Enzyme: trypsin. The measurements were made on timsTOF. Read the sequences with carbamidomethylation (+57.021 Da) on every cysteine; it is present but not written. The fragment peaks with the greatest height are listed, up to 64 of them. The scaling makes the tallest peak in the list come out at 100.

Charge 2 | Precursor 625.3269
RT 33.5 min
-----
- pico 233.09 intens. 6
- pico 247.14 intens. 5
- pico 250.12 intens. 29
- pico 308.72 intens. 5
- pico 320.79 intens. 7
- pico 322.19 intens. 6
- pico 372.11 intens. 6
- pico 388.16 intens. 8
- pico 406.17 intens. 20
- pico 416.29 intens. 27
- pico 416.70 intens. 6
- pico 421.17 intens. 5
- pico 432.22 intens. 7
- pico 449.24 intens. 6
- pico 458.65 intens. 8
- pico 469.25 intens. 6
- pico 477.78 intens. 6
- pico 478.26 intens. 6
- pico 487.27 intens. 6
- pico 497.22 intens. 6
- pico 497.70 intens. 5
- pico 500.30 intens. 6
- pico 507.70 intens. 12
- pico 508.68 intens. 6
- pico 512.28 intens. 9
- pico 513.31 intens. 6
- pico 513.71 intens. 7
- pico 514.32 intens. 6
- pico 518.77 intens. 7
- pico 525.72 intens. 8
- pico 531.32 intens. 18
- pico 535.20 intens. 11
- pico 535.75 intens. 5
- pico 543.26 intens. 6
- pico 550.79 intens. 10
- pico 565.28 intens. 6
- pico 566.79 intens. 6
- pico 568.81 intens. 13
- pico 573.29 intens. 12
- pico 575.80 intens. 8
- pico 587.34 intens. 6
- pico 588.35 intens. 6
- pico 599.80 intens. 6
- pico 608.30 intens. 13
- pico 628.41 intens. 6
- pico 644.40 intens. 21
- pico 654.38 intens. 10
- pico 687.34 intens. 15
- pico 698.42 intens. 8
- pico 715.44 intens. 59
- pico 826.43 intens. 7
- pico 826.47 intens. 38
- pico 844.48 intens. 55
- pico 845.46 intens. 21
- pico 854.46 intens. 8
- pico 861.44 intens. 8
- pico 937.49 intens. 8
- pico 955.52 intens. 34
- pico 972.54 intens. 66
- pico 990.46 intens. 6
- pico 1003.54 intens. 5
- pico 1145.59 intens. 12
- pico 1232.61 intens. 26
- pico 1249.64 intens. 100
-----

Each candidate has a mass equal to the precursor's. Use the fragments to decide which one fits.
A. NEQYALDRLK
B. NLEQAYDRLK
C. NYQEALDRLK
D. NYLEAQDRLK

Candidate C: NYQEALDRLK. Matched b and y fragment ions: 6 for A, 3 for B, 9 for C and 4 for D.

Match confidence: 99%
Matched peaks: prec (1249.64), y8 (972.54), y6 (715.44), y7 (844.48), y7-H2O (826.47), y8-NH3 (955.52), a2 (250.12), y3 (416.29), y5 (644.40), b3 (406.17), y4 (531.32), b4 (535.20), y6-NH3 (698.42), b3-H2O (388.16), b8 (990.46), y4-H2O (513.31), b9-H2O^2+ (543.26), y8-NH3^2+ (478.26), int YQE (421.17)